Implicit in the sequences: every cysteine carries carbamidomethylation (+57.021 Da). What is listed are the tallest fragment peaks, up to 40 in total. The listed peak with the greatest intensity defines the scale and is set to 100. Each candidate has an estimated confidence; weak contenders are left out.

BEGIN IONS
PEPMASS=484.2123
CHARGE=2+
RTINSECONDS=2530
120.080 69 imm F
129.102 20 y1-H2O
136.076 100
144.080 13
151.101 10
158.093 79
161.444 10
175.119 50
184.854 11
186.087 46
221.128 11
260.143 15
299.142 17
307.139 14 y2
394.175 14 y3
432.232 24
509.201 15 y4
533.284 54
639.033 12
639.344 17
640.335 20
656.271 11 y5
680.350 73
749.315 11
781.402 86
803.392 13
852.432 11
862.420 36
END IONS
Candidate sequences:
1. (-17.03)-QSLFDSCK (90%)
PTMs: cyclisation to pyroglutamate on the N-terminus
Error: -1.7 ppm
Explained intensity: 17%
Backbone bonds with an ion: 4 of 7
Taxon: Homo sapiens
Observed mass: 966.410 Da
Order taken from the database: Q1-L3, C7-K8

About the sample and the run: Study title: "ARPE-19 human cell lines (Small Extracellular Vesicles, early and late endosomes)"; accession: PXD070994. Taxon: Homo sapiens. Sample conditions: strain: ARPE-19; material: late endosomes; genotype: wild type. enzyme=trypsin. Instrument used: Q Exactive HF.